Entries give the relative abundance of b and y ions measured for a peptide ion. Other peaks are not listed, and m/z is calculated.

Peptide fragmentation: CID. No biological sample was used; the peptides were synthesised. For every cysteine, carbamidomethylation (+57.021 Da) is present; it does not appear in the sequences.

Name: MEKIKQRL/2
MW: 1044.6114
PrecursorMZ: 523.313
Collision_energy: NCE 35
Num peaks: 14
261.090 8 b2
288.203 6 y2
329.224 1 y5²⁺
389.185 12 b3
393.271 100 y6²⁺
416.262 34 y3
457.766 57 b7²⁺
502.269 45 b4
544.357 83 y4
630.364 5 b5
657.441 64 y5
758.423 2 b6
785.536 24 y6
914.578 5 y7

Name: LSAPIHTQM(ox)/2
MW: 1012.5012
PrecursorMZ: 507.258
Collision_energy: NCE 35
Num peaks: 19
166.053 7 y1
201.123 14 b2
272.160 4 b3
294.112 2 y2
369.213 1 b4
371.681 31 y6²⁺
395.159 7 y3
407.200 81 y7²⁺
424.735 1 b8²⁺
450.716 10 y8²⁺
482.297 4 b5
532.218 13 y4
619.356 7 b6
645.302 4 y5
720.404 3 b7
742.355 100 y6
813.392 47 y7
848.462 17 b8
900.424 13 y8

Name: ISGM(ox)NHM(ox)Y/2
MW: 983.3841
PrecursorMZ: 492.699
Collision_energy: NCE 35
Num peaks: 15
182.081 15 y1
201.123 33 b2
329.117 23 y2
364.131 8 y5²⁺
392.641 44 y6²⁺
402.162 59 b7²⁺
405.180 13 b4
436.157 64 y7²⁺
466.175 26 y3
580.218 18 y4
656.282 26 b6
727.254 8 y5
784.275 100 y6
803.317 15 b7
871.307 72 y7

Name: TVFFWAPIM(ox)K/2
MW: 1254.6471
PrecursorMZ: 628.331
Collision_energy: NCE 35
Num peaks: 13
201.123 7 b2
294.148 2 y2
348.192 12 b3
495.260 11 b4
504.285 100 y4
528.273 37 y8²⁺
575.322 35 y5
681.340 12 b5
752.377 45 b6
761.401 40 y6
908.470 21 y7
1055.538 39 y8
1109.549 6 b9

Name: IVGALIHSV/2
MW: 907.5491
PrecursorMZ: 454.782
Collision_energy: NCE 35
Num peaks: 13
205.118 2 y2
213.160 31 b2
270.181 2 b3
341.218 9 b4
342.177 8 y3
396.242 2 b8²⁺
398.240 1 y8²⁺
567.386 3 b6
568.345 12 y5
639.382 2 y6
696.404 100 y7
704.445 3 b7
795.472 4 y8

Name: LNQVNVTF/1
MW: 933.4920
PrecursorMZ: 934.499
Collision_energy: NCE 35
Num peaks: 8
356.193 5 b3
455.261 10 b4
480.245 2 y4
569.304 11 b5
579.314 4 y5
668.373 100 b6
707.372 11 y6
769.420 52 b7

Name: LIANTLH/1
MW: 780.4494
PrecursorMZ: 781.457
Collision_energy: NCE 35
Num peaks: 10
227.175 6 b2
269.161 33 y2
298.213 4 b3
370.208 24 y3
412.255 4 b4
484.251 35 y4
513.303 93 b5
555.289 100 y5
626.387 76 b6
668.373 4 y6

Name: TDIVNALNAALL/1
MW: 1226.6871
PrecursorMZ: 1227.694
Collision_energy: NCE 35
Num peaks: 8
614.387 2 y6
685.424 1 y7
727.398 5 b7
799.467 3 y8
841.441 4 b8
912.479 25 b9
983.516 51 b10
1096.600 100 b11

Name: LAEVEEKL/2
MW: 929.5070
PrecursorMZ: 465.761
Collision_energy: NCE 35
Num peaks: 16
185.128 43 b2
259.645 2 y4²⁺
260.197 8 y2
314.171 23 b3
373.700 4 y6²⁺
389.239 16 y3
400.213 16 b7²⁺
409.219 5 y7²⁺
413.239 17 b4
518.282 32 y4
542.282 8 b5
617.350 43 y5
671.325 14 b6
746.393 100 y6
799.420 27 b7
817.430 18 y7

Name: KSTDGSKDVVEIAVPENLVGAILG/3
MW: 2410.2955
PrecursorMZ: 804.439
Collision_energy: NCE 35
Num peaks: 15
509.264 3 b10²⁺
573.786 3 b11²⁺
630.328 9 b12²⁺
665.846 11 b13²⁺
704.357 67 b7
715.380 100 b14²⁺
885.504 3 y9
941.991 8 b18²⁺
982.557 65 y10
991.526 14 b19²⁺
1020.036 8 b20²⁺
1055.555 67 b21²⁺
1081.625 6 y11
1112.097 82 b22²⁺
1152.662 3 y12